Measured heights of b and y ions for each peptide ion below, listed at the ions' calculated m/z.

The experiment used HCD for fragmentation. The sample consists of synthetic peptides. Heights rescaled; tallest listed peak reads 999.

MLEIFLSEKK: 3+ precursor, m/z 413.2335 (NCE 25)
138.1075[20] [y2++],147.1128[80] [y1],245.1318[260] [b2],
246.1448[80] [y4++],275.2078[230] [y2],302.6869[70] [y5++],
374.1744[230] [b3],376.2211[150] [y6++],404.2504[80] [y3],
432.7631[230] [y7++],487.2585[140] [b4],491.2824[789] [y4],
497.2844[539] [y8++],553.8264[999] [y9++],604.3665[480] [y5],
634.3269[80] [b5],751.4349[659] [y6],864.5189[350] [y7],
993.5615[70] [y8]

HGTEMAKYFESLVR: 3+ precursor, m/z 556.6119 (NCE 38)
175.1190[549] [y1],195.0876[410] [b2],274.1874[70] [y2],
296.1353[100] [b3],387.2714[60] [y3],425.1779[340] [b4],
459.7105[80] [b8++],474.3035[579] [y4],521.2900[30] [y8++],
556.2184[320] [b5],603.3461[629] [y5],627.2555[450] [b6],
750.4145[999] [y6],755.3505[110] [b7],765.8847[30] [y13++],
913.4778[799] [y7],1041.5728[150] [y8],1112.6099[90] [y9],
1243.6504[10] [y10]

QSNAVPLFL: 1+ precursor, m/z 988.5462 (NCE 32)
216.0979[110] [b2],279.1703[470] [y2],330.1408[160] [b3],
392.2544[90] [y3],401.1779[759] [b4],489.3072[999] [y4],
500.2463[200] [b5]

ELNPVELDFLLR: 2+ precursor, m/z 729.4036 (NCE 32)
175.1190[100] [y1],243.1339[340] [b2],288.2030[50] [y2],
357.1768[110] [b3],401.2871[50] [y3],548.3555[220] [y4],
551.3188[320] [y9++],553.2980[20] [b5],608.3402[50] [y10++],
663.3824[230] [y5],776.4665[320] [y6],905.5091[669] [y7],
1004.5775[210] [y8],1101.6302[999] [y9],1215.6732[170] [y10]

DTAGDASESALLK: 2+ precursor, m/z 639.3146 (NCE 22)
147.1128[170] [y1],217.0819[500] [b2],260.1969[160] [y2],
288.1190[170] [b3],345.1405[230] [b4],373.2809[90] [y3],
444.3181[70] [y4],460.1674[290] [b5],467.2480[20] [y9++],
495.7588[20] [y10++],531.2045[220] [b6],531.2773[639] [y11++],
531.3501[100] [y5],581.8011[80] [y12++],618.2366[80] [b7],
660.3926[220] [y6],747.2792[30] [b8],747.4247[699] [y7],
818.4618[529] [y8],834.3112[20] [b9],905.3483[20] [b10],
933.4888[350] [y9],990.5102[999] [y10],1018.4324[60] [b11],
1061.5474[609] [y11],1131.5165[60] [b12]

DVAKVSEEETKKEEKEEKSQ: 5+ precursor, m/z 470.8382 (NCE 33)
147.0764[619] [y1],215.1026[330] [b2],234.1084[220] [y2],
286.1397[20] [b3],362.2034[110] [y3],374.6954[90] [y6++],
421.5577[30] [y10+++],439.2167[160] [y7++],455.2403[270] [y11+++],
491.2460[180] [y4],498.2545[80] [y12+++],503.7380[70] [y8++],
541.2687[250] [y13+++],567.7855[190] [y9++],584.2829[180] [y14+++],
600.3351[40] [b6],613.2936[949] [y15+++],620.2886[210] [y5],
631.8329[170] [y10++],646.3163[999] [y16+++],682.3568[230] [y11++],
689.0147[100] [y17+++],729.3777[60] [b7],746.8781[140] [y12++],
748.3835[70] [y6],811.3994[250] [y13++],875.9207[160] [y14++],
877.4261[50] [y7],919.4367[290] [y15++]

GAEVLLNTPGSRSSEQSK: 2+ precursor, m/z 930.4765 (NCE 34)
129.0659[260] [b2],147.1128[100] [y1],234.1448[160] [y2],
258.1085[799] [b3],357.1768[679] [b4],362.2034[50] [y3],
470.2609[370] [b5],531.7623[50] [y10++],578.2780[40] [y5],
583.3450[90] [b6],639.3077[70] [y12++],665.3101[50] [y6],
695.8497[90] [y13++],752.3917[130] [y14++],798.4356[50] [b8],
801.9259[50] [y15++],866.4472[50] [y16++],901.9658[40] [y17++],
908.4432[40] [y8],965.4647[60] [y9],1062.5175[999] [y10],
1163.5651[370] [y11],1277.6080[769] [y12],1390.6921[500] [y13],
1498.7496[40] [b15],1503.7761[280] [y14],1602.8446[40] [y15],
1626.8082[50] [b16]

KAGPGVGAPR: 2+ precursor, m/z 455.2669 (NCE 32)
175.1190[160] [y1],200.1394[90] [b2],257.1608[50] [b3],
272.1717[100] [y2],327.1901[80] [y7++],343.2088[20] [y3],
354.2136[30] [b4],355.7008[30] [y8++],400.2303[320] [y4],
411.2350[30] [b5],499.2987[90] [y5],556.3202[180] [y6],
567.3250[20] [b7],638.3621[40] [b8],653.3729[350] [y7],
710.3944[999] [y8],781.4315[889] [y9]

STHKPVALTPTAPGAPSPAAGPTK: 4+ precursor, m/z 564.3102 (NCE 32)
147.1128[50] [y1],189.0870[20] [b2],248.1605[10] [y2],
321.1845[509] [y7++],326.1459[70] [b3],345.2133[90] [y3],
361.2032[20] [b7++],364.7005[30] [y8++],402.2347[190] [y4],
413.2269[430] [y9++],417.7452[50] [b8++],448.7455[20] [y10++],
453.5858[10] [b14+++],454.2408[90] [b4],468.2691[190] [b9++],
473.2718[230] [y5],525.7825[160] [y12++],544.3090[150] [y6],
561.3011[20] [y13++],567.3193[100] [b11++],602.8379[340] [b12++],
641.3617[999] [y7],650.3621[40] [b6],651.3643[40] [b13++],
660.3513[20] [y15++],679.8750[140] [b14++],715.3936[80] [b15++],
721.3992[60] [b7],728.3937[250] [y8],807.4359[80] [b17++],
825.4465[609] [y9],834.4832[100] [b8],896.4836[20] [y10],
935.5309[250] [b9],953.5051[70] [y11],1050.5579[90] [y12],
1133.6313[20] [b11],1204.6685[80] [b12]

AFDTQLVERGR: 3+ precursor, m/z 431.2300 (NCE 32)
175.1190[80] [y1],194.6244[30] [y3++],219.1128[70] [b2],
232.1404[40] [y2],308.6799[20] [y5++],334.1397[10] [b3],
365.2219[50] [y6++],388.2415[50] [y3],429.2512[70] [y7++],
479.7751[659] [y8++],517.2841[20] [y4],537.2885[999] [y9++],
610.8228[200] [y10++],616.3525[40] [y5],729.4366[30] [y6]

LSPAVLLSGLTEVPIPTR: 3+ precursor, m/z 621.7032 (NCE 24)
201.1234[130] [b2],292.1818[240] [y5++],341.7159[40] [y6++],
369.2133[20] [b4],373.2194[120] [y3],456.7611[20] [y8++],
468.2816[90] [b5],486.3035[20] [y4],541.8138[10] [y10++],
581.3657[100] [b6],583.3562[999] [y5],641.8719[20] [y12++],
682.4246[100] [y6],694.4498[50] [b7],781.4818[20] [b8],
811.4672[80] [y7],831.9931[90] [y16++],838.5033[30] [b9],
912.5149[80] [y8],951.5873[30] [b10],1052.6350[20] [b11],
1082.6205[30] [y10],1169.6525[20] [y11],1181.6776[70] [b12]

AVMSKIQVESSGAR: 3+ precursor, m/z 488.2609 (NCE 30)
171.1128[470] [b2],175.1190[90] [y1],303.1775[70] [y3],
390.2096[110] [y4],473.7513[10] [y9++],477.2416[400] [y5],
537.7988[380] [y10++],581.3148[450] [y11++],606.2842[460] [y6],
609.3134[10] [b12++],646.8350[999] [y12++],696.3692[20] [y13++],
705.3526[430] [y7],758.4229[40] [b7],833.4112[739] [y8],
946.4952[519] [y9],1074.5902[20] [y10],1161.6222[40] [y11]

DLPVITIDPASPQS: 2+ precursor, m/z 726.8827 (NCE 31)
229.1183[80] [b2],234.1084[70] [y2],326.1711[240] [b3],
331.1612[999] [y3],418.1932[160] [y4],425.2395[320] [b4],
538.3235[110] [b5],586.2831[230] [y6],639.3712[250] [b6],
701.3101[80] [y7],867.4822[30] [b8],915.4418[20] [y9]